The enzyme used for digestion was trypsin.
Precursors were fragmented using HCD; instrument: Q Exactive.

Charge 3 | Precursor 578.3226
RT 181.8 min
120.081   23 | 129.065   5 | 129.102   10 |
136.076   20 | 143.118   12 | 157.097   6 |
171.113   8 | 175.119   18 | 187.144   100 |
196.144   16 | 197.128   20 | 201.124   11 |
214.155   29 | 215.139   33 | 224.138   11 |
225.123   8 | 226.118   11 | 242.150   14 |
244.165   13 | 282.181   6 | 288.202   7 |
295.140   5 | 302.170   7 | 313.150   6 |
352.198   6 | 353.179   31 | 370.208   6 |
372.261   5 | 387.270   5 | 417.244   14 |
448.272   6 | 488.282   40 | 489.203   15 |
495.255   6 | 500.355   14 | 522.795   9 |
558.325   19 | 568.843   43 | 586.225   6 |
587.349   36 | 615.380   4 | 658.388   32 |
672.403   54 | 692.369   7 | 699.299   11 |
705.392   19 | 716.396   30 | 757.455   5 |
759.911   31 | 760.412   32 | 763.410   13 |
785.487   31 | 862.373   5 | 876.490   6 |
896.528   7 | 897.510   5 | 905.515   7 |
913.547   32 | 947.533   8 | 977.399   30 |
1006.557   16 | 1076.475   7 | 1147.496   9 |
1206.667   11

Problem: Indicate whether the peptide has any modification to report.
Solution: No modification to report.

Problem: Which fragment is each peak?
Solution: 244.165 y2 +PK; 372.261 y3 +K; 558.325 y5 +GE; 705.392 y6 +F; 905.515 y8 +SL; 1006.557 y9 +T; 1206.667 y11 +SL; 716.396 y13^2 +PQ; 759.911 y14^2 +S; 215.139 b2 +TL; 302.170 b3 +S; 129.102 y1-H2O; 242.150 y4-H2O^2; 197.128 b2-H2O; 187.144 a2; 295.140 int SPQ-H2O; 313.150 int SPQ; 120.081 F immonium; 760.412 y14^2 isotope

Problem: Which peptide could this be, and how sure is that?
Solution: TLSPQSLTSLFGEKPK (99%)
Probable second peptide in the scan: FGHDELYDVAVAIER (3+), giving 175.119 y1; 417.244 y3; 488.282 y4; 586.225 b5; 587.349 y5; 658.388 y6; 757.455 y7; 862.373 b7; 977.399 b8; 1076.475 b9